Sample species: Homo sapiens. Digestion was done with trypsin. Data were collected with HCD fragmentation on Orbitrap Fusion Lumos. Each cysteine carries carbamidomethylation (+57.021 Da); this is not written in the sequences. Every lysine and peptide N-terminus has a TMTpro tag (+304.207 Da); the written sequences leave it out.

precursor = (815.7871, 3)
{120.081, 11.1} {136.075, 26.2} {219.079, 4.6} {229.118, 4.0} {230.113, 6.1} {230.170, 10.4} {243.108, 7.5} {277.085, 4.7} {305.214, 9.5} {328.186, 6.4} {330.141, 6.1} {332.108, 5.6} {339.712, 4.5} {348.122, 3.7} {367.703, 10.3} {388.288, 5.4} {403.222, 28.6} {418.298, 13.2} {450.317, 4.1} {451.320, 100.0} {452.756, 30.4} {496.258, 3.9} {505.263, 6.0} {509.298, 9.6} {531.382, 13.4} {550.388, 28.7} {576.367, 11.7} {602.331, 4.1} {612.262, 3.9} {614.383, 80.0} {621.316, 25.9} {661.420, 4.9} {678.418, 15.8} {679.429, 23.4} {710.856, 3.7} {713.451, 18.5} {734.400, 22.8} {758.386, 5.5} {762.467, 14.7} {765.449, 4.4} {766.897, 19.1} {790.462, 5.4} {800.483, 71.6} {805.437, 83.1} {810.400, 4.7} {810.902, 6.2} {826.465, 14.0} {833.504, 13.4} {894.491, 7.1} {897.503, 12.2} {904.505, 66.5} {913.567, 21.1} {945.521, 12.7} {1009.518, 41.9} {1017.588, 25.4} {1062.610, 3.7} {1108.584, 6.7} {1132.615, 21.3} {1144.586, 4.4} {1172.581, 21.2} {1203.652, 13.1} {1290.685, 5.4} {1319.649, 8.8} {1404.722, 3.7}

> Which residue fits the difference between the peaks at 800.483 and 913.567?
Gap: 113.084 | Match: leucine or isoleucine (L/I) | Residue mass: 113.084

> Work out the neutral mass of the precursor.
2444.339 Da, where the mass equals 3 times (m/z − 1.00728).

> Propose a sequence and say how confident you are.
SNDLAVLDASNQISVYK (0.99)

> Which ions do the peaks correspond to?
136.075 -> Y immonium | 229.118 -> internal-DL | 243.108 -> internal-NQ | 305.214 -> intact tag | 328.186 -> internal-VLD | 330.141 -> internal-SNQ | 451.320 -> y1 | 614.383 -> y2 | 621.316 -> b3 | 713.451 -> y3 | 734.400 -> b4 | 800.483 -> y4 | 805.437 -> b5 | 904.505 -> b6 | 913.567 -> y5 | 1017.588 -> b7 | 1132.615 -> b8 | 1203.652 -> b9 | 1290.685 -> b10 | 1404.722 -> b11

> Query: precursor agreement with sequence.
With a calculated m/z of 815.7875, the error comes to -0.5 ppm.